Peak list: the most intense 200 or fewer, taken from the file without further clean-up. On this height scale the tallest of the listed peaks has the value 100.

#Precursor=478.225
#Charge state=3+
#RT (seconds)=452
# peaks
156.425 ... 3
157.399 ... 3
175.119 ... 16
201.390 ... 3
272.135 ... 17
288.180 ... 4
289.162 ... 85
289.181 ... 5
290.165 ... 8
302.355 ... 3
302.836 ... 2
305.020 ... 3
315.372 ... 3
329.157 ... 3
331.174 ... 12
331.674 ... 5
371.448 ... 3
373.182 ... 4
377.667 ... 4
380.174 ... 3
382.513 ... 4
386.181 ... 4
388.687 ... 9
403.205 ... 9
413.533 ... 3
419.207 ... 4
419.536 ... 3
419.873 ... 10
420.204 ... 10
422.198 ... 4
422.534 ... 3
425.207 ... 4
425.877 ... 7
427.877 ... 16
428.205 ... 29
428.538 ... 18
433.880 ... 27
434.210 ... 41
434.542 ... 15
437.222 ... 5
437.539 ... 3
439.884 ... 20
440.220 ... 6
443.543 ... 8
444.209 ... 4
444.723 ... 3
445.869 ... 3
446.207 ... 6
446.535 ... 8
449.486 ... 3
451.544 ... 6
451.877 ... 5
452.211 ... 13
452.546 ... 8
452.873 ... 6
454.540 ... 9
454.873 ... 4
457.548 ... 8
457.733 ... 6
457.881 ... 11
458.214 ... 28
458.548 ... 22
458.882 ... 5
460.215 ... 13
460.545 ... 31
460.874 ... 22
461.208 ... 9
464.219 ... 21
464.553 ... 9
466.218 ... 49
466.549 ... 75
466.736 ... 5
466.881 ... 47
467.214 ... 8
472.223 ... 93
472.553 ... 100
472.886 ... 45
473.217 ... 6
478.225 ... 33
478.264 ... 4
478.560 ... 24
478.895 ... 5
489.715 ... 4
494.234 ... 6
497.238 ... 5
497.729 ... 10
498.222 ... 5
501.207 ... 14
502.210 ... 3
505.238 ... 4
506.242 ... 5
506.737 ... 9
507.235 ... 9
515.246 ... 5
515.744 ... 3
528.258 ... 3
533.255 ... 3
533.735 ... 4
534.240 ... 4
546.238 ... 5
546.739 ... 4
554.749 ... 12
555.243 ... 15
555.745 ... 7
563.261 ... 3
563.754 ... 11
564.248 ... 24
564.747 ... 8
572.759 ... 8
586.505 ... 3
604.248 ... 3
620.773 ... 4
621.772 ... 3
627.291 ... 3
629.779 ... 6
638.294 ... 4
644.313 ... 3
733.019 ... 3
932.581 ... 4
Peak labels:
175.119 → y1
272.135 → y2-NH3
289.162 → y2
290.165 → y2 13C
329.157 → b5²⁺
331.174 → y5²⁺
331.674 → y5²⁺ 13C
373.182 → int(DRT)
377.667 → b6-H2O²⁺
380.174 → y6-NH3²⁺
386.181 → b3
388.687 → y6²⁺
439.884 → y10³⁺
440.220 → y10³⁺ 13C
457.733 → y7-H2O²⁺
466.736 → y7²⁺
472.223 → precursor-H2O³⁺
472.553 → precursor-NH3³⁺
472.886 → precursor-NH3³⁺ 13C
473.217 → precursor-NH3³⁺ 13C2
478.225 → precursor³⁺
478.560 → precursor³⁺ 13C
478.895 → precursor³⁺ 13C2
501.207 → b4
502.210 → b4 13C
505.238 → y4
506.242 → b8-H2O²⁺
506.737 → b8-NH3²⁺
507.235 → b8-NH3²⁺ 13C
515.246 → b8²⁺
515.744 → b8²⁺ 13C
563.754 → b9-H2O²⁺
564.248 → b9-NH3²⁺
564.747 → b9-NH3²⁺ 13C
572.759 → b9²⁺
620.773 → b10-H2O²⁺
629.779 → b10²⁺
644.313 → y5-NH3
Assignment: DNRDRDRTDNR, 0.99
Mods: none; Elemental formula: C52H89N25O23; Calculated monoisotopic mass: 1431.6563 Da; Cleavages seen: 9 of 10; From protein: Protein PRRC2C-like (LOC113493000, A0A7E5VE28); Location: 399-409; Organism: Trichoplusia ni

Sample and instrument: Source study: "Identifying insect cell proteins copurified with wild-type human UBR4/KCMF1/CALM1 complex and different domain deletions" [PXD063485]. In terms of species, the sample is from Trichoplusia ni. Conditions of this sample: strain: High Five cells; material: purified recombinant human UBR4/KCMF1/CALM1 complex with copurified insect proteins; extract: HisTrap affinity and size-exclusion purification. Protease for the digest: Asp-N. Acquisition: HCD on Orbitrap Exploris 480.